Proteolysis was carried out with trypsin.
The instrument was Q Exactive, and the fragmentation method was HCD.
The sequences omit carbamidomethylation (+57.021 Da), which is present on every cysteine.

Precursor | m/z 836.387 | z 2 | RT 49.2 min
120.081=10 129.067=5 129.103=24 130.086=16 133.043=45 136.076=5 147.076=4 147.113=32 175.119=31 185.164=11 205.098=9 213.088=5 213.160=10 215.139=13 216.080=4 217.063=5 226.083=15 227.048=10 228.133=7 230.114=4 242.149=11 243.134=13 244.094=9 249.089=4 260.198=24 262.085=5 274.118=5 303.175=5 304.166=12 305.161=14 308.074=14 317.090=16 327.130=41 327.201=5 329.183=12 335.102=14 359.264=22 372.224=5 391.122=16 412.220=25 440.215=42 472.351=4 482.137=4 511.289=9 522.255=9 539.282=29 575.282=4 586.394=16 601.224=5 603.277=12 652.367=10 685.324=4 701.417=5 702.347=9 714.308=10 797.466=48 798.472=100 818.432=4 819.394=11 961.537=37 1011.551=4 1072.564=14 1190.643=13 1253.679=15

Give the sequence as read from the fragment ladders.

From precursor m/z 836.387 and charge 2+, the neutral mass comes to 1670.759 Da.

Take water plus a proton (19.018) as the start and read the y series from the C-terminus:
y1 147.113: +128.095 = K
y2 260.198: +113.085 = L/I
y3 359.264: +99.066 = V
y4 472.351: +113.087 = L/I
y5 586.394: +114.043 = N
y6 701.417: +115.023 = D
y7 798.472: +97.055 = P
y8 961.537: +163.065 = Y
y10 1190.643: +229.106 = possibly Q + T (order not shown)
Difference between MH+ and the last y ion: 481.12 = a gap of unknown composition

Start at 1.007 (a proton) and follow the b series from the N-terminus:
b(n) 335.102: +334.095 = a gap of unknown composition
b(n) 482.137: +147.035 = M(+15.99)

So far the sequence reads (334.095 Da)M[Oxidation](229.106 Da)YPDNLVLK, with masses in place of the unread parts. L is written for L/I.

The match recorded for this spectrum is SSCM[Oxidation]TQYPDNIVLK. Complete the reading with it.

334.095 = SSC[Carbamidomethyl] (calculated 334.095)
229.106 = TQ (calculated 229.106)
Calculated mass 1670.764 Da; observed 1670.759 Da.

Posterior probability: 0.99
Peak annotations: 798.472 (y7), 133.043 (immonium C(cam)), 440.215 (internal-PDNI), 327.130 (internal-PDN), 961.537 (y8), 147.113 (y1), 539.282 (internal-PDNIV), 129.103 (y1-H2O), 260.198 (y2), 359.264 (y3), 130.086 (y1-NH3), 317.090 (b3-H2O), 586.394 (y5), 1072.564 (y9-NH3), 335.102 (b3), 1190.643 (y10), 652.367 (internal-PDNIVL), 327.201 (internal-NIV), 701.417 (y6), 136.076 (immonium Y), 482.137 (b4), 147.076 (a2), 472.351 (y4)